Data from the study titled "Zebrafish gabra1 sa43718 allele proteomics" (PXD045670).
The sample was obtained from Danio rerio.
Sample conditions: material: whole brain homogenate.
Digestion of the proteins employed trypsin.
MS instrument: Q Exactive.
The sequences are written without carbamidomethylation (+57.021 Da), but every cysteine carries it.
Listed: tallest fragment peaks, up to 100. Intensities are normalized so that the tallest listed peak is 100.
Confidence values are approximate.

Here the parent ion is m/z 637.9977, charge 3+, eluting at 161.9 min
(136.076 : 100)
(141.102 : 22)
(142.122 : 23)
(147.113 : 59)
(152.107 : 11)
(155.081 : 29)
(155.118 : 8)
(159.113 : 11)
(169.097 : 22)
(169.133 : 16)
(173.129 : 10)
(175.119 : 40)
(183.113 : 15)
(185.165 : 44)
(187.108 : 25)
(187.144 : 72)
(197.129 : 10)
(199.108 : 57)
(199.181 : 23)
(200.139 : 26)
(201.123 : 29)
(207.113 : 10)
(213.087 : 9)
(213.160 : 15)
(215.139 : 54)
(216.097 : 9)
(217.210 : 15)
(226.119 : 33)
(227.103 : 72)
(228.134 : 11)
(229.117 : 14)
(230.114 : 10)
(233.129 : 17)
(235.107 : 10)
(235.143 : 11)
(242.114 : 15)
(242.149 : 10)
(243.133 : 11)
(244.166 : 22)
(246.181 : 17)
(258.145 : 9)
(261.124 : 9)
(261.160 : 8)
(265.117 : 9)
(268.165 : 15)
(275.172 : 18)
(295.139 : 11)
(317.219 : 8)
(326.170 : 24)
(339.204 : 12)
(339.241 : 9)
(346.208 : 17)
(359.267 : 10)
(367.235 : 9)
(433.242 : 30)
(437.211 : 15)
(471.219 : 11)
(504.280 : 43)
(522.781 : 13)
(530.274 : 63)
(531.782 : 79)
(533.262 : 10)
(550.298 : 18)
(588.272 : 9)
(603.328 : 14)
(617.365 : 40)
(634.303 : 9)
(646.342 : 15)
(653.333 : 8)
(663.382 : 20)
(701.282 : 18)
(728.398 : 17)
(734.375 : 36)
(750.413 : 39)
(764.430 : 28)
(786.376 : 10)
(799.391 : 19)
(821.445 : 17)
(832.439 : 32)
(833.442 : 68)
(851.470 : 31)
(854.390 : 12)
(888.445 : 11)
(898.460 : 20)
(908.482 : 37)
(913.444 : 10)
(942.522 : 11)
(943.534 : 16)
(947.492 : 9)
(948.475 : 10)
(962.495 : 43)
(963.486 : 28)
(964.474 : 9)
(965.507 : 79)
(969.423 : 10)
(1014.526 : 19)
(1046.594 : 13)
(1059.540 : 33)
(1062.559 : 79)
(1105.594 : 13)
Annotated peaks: 147.113 y1, 275.172 y3, 346.208 y4, 433.242 y5, 504.280 y6, 617.365 y7, 764.430 y8, 851.470 y9, 1014.526 y10, 200.139 b2, 799.391 b7, 898.460 b8, 201.123 y2-NH3, 258.145 y3-NH3, 833.442 y9-H2O, 183.113 b2-NH3, 653.333 b6-NH3, 216.097 internal-SAG, 230.114 internal-ASA, 471.219 internal-EVNQ, 136.076 imm(Y)
Call: AKEVNQEVYSFLASAGAK, 99%
PTMs: none | Calculated mass: 1910.9738 Da | Precursor error: -1.3 ppm | Intensity explained: 26% | Bonds covered: 11 of 17 | From protein: Aconitate hydratase, mitochondrial (aco2, Q6PEI6) | Taxon: Danio rerio | Precursor neutral mass: 1910.971 Da | Residues the ladder does not order: A1-K2, E3-E7, G16-A17